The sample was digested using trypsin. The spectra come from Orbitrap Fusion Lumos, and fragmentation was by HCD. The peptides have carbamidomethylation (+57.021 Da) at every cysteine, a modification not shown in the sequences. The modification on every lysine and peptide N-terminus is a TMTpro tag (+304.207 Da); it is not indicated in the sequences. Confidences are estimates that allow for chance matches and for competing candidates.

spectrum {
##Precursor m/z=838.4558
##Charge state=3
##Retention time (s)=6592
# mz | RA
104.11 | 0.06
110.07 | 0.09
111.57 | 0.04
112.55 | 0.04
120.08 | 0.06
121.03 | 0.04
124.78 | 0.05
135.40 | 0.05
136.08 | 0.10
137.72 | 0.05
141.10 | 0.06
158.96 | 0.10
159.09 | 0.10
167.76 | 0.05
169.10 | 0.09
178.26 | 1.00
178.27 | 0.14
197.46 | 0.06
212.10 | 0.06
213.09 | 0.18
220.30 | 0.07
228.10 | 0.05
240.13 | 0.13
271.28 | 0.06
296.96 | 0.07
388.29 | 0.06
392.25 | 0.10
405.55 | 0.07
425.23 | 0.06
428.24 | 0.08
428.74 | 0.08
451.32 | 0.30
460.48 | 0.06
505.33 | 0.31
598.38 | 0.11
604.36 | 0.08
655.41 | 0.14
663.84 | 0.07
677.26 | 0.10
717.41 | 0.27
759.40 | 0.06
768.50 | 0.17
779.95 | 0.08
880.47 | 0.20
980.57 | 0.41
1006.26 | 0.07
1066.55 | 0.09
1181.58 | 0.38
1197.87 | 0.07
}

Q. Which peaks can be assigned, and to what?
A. 451.32 y_1 +K, 598.38 y_2 +F, 655.41 y_3 +G, 768.50 y_4 +L, 980.57 y_6 +PD, 392.25 b_1 +S, 505.33 b_2 +I, 717.41 b_4 +PD, 880.47 b_5 +Y, 1066.55 b_6 +W, 1181.58 b_7 +D, 141.10 int(PA-CO), 169.10 int(PA), 213.09 int(PD), 240.13 int(PAA), 677.26 int(PDYWD), 120.08 imm(F), 136.08 imm(Y), 159.09 imm(W)

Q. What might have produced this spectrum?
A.
- SIPDYWDPAALPDLGFK (99%)

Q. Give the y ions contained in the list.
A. y1, y2, y3, y4 and y6.